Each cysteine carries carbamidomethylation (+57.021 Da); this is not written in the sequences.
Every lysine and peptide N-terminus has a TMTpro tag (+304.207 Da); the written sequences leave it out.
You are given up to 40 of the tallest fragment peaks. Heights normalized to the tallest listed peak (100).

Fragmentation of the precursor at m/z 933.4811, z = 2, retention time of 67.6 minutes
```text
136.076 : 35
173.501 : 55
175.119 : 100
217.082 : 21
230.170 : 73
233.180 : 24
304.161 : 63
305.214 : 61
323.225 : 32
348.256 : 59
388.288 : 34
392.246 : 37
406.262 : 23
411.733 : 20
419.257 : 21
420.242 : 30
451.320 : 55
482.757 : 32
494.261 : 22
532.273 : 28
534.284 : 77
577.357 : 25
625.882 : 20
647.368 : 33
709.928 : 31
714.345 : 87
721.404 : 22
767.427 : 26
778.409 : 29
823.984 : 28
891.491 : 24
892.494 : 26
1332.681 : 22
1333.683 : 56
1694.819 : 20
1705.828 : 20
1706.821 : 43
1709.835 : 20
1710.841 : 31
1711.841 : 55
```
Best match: NDIMLVQSEVEER (99%)
Molecular formula: C72[13C]7H133N19[15N]2O28S; Theoretical neutral mass: 1864.9525 Da; Share of listed intensity explained: 32%; Bond coverage: 8 of 12; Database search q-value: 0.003; Protein: Protocadherin 17 (Predicted) (Pcdh17, A6HU20); Residues: 765-777; Species: Rattus norvegicus; Measured neutral mass: 1864.948 Da; Order not shown by the fragments: V6-E9, V10-E11
Peak assignments:
175.12 → y1
304.16 → y2
305.21 → tag ion
419.26 → b1
532.27 → y4
534.28 → b2
647.37 → b3
778.41 → b4
891.49 → b5
892.49 → b5 isotope
1332.68 → y11

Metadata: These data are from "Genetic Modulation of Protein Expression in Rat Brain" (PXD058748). Derived from Rattus norvegicus. The sample: material: whole brain. Digestion was done with trypsin. Fragmentation was carried out by HCD, with Orbitrap Fusion as the instrument.